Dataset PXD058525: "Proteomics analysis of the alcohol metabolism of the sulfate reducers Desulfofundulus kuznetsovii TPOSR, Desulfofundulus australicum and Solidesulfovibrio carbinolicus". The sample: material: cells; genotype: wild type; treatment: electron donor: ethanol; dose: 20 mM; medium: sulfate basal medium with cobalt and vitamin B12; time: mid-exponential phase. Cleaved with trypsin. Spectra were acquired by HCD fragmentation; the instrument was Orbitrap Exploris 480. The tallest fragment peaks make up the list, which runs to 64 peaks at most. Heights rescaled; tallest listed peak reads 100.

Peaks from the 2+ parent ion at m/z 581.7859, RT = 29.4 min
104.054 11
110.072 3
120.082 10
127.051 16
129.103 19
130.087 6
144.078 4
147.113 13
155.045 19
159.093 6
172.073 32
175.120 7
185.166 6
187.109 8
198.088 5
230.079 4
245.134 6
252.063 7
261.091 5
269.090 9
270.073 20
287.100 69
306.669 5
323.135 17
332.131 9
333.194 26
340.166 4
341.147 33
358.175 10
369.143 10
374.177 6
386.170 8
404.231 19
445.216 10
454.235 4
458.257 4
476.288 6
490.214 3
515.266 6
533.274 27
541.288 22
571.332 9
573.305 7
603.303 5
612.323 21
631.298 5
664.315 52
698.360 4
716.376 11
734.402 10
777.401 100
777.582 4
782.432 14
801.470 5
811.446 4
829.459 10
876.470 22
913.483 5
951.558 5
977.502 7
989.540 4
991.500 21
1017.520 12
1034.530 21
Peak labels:
ion	m/z
immonium M	104.054
y1-H2O	129.103
y1-NH3	130.087
a2	144.078
y1	147.113
b2-NH3	155.045
immonium W	159.093
b2	172.073
internal ND	230.079
internal LM	245.134
internal ME	261.091
b3-H2O	269.090
b3-NH3	270.073
b3	287.100
internal MEA	332.131
y2	333.194
a4	358.175
b4-NH3	369.143
internal LME	374.177
b4	386.170
y3	404.231
internal LMEA	445.216
y4-H2O	515.266
y4	533.274
y5	664.315
y6	777.401
y7	876.470
y8	991.500
Assignment: GNDVLMEAWK
Estimated confidence: 0.99
Other contenders: none found
Molecular formula: C51H79N13O16S | Theoretical neutral mass: 1161.5488 Da | Error: +7.2 ppm | Intensity explained: 63% | Cleavages seen: 8 of 9 | Neutral mass: 1161.557 Da | Termini: one end was not made by the enzyme